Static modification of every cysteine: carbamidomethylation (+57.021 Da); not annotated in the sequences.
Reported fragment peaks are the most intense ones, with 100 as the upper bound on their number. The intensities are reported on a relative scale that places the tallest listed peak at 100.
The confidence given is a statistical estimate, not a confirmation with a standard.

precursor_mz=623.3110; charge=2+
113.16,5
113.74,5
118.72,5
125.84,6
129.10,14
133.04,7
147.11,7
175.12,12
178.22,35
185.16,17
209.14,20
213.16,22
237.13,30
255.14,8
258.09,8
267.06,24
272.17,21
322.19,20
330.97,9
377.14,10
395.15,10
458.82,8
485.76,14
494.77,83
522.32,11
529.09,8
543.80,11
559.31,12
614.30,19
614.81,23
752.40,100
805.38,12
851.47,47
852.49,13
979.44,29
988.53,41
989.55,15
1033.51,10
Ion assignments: 133.04 (a1), 175.12 (y1), 209.14 (int. HV-28), 237.13 (int. HV), 255.14 (y2-17), 258.09 (b2), 272.17 (y2), 377.14 (b3-18), 395.15 (b3), 485.76 (y8-18^2), 494.77 (y8^2), 522.32 (y4), 614.30 (precursor-18^2), 614.81 (precursor-17^2), 752.40 (y6), 851.47 (y7), 988.53 (y8)
Hits:
1) CPHVTEHIPR	0.99
Elemental formula: C53H84N18O15S; Intensity explained: 62%; Bond coverage: 6 of 9; From protein: Lanosterol synthase (LSS, P48449); Protein positions: 471-480; Neutral mass: 1244.607 Da; Order not shown by the fragments: C1-P2, T5-E6, H7-I8

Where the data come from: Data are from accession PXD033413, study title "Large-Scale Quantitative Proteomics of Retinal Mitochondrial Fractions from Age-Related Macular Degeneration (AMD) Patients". The origin of the sample is Homo sapiens. Sample conditions: material: retinal pigment epithelium, organelle-enriched fraction; clinical group: early AMD (Minnesota Grading System stage 2). Protease: trypsin. Acquisition was done on Orbitrap Fusion Lumos.